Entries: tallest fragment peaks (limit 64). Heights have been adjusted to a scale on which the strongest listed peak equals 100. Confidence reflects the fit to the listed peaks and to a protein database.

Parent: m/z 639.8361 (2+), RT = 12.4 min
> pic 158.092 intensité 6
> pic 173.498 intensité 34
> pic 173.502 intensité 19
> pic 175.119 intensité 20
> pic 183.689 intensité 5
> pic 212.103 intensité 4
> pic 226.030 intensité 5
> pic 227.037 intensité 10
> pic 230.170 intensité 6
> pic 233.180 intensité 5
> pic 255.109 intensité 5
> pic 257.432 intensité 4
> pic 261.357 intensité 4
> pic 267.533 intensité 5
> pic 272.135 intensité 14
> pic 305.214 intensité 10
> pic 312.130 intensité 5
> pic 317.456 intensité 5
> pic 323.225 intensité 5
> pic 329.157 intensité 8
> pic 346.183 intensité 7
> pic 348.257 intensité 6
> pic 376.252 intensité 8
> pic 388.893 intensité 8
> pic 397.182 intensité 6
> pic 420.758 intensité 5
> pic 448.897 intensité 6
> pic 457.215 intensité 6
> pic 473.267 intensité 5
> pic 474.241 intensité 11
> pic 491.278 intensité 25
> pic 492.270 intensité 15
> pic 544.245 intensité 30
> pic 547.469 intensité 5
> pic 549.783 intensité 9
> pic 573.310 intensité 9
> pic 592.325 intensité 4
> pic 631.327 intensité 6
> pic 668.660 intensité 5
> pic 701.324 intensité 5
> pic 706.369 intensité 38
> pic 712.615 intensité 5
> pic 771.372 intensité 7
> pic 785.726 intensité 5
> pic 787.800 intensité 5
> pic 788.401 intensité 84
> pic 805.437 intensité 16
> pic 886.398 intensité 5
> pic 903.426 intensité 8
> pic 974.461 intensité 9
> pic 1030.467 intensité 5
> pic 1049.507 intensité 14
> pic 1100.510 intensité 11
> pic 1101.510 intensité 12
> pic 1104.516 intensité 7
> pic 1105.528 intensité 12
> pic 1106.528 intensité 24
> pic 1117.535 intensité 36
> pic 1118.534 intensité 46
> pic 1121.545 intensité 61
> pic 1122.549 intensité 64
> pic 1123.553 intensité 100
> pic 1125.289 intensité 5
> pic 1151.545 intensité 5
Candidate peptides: {"[TMTpro]-ADTNVQGNR": "strong"}
Formula: C45[13C]7H88N16[15N]2O19; Precursor mass error: -5.6 ppm; Bonds covered: 7 of 8; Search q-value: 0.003; Protein: T-box brain transcription factor 1 (Tbr1, D4A6N8); Location: 277-285; Protein's organism: Rattus norvegicus; Measured neutral mass: 1277.658 Da; Order taken from the database: G7-N8
Peak labels: 788.401 is y(7), 706.369 is b(4), 491.278 is b(2), 175.119 is y(1), 805.437 is b(5), 272.135 is y(2)-NH3, 474.241 is y(4), 305.214 is intact tag, 573.310 is y(5), 903.426 is y(8), 329.157 is y(3)-NH3, 376.252 is b(1), 346.183 is y(3), 771.372 is y(7)-NH3, 457.215 is y(4)-NH3, 631.327 is p-NH3^2, 348.257 is a(1), 158.092 is y(1)-NH3, 886.398 is y(8)-NH3, 473.267 is b(2)-H2O, 592.325 is b(3)

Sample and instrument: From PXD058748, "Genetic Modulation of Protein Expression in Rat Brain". The sample is from Rattus norvegicus. Enzyme: trypsin. Data were collected with HCD fragmentation on Orbitrap Fusion.